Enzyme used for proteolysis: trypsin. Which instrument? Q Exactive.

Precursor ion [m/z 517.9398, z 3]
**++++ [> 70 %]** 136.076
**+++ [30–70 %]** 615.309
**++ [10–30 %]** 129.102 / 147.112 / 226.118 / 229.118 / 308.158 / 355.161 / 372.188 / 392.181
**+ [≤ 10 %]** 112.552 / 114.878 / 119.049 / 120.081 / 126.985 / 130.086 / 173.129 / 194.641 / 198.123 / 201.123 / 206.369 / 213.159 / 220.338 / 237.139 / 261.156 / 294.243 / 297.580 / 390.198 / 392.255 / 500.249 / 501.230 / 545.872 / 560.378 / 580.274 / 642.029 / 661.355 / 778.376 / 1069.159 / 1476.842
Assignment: VEYVIGLYPQENK
How sure: very strong
Formula: C72H110N16O22
Backbone bonds with an ion: 8 of 12
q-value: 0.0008
Observed mass: 1550.798 Da
Matched peaks: y_1 = 147.112, y_2 = 261.156, y_3 = 390.198, y_5 = 615.309, y_5++ = 308.158, y_6 = 778.376, b_2 = 229.118, b_3 = 392.181, b_6 = 661.355, y_1-H2O = 129.102, y_1-NH3 = 130.086, y_3-H2O = 372.188, y_4-H2O = 500.249, y_4-NH3 = 501.230, a_2 = 201.123, int PQ-CO = 198.123, int VI = 213.159, int PQ = 226.118, int PQE = 355.161, imm. Y = 136.076